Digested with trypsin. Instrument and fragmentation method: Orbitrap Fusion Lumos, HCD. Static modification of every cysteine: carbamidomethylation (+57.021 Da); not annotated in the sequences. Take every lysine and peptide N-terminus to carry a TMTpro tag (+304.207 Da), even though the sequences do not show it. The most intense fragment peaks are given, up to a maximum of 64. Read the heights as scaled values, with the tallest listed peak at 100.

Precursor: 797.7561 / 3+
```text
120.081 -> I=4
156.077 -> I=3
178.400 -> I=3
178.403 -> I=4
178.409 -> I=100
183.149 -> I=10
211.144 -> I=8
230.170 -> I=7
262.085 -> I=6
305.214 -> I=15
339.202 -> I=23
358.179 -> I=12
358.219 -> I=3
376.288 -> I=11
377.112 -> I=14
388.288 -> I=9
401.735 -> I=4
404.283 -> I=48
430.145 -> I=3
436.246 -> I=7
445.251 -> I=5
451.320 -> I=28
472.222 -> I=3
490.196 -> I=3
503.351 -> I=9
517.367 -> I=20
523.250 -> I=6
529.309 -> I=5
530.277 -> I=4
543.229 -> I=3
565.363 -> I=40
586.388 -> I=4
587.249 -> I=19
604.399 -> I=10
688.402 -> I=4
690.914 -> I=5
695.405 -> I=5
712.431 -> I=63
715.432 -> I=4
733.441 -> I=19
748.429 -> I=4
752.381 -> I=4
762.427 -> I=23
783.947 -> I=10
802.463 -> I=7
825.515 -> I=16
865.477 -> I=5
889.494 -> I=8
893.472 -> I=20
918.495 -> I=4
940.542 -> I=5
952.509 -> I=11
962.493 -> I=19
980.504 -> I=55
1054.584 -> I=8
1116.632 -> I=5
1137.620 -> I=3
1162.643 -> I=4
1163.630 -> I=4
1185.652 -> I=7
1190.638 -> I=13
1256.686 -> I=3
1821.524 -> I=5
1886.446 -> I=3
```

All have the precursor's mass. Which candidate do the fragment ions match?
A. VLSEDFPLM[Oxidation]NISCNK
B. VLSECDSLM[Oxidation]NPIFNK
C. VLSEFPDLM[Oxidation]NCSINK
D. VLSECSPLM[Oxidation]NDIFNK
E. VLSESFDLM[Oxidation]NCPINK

Option D. Matched fragment ions of the b and y series: 6 for A, 9 for B, 6 for C, 13 for D and 6 for E.

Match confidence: very strong, 99%
Peak identities:
ion	m/z
F immonium	120.081
internal-PL-CO	183.149
internal-PL	211.144
internal-M[Oxidation]N	262.085
intact tag	305.214
internal-PLM[Oxidation]	358.179
a1	376.288
internal-SEC	377.112
b1	404.283
y1	451.320
internal-PLM[Oxidation]N	472.222
internal-LSEC	490.196
b2	517.367
y2	565.363
b3-H2O	586.388
internal-PLM[Oxidation]ND	587.249
b3	604.399
y3-NH3	695.405
y3	712.431
b4-H2O	715.432
b4	733.441
y4	825.515
a5	865.477
b5	893.472
y5	940.542
a6	952.509
b6-H2O	962.493
b6	980.504
y6	1054.584
y7-CH4SO	1137.620
a8	1162.643
b8	1190.638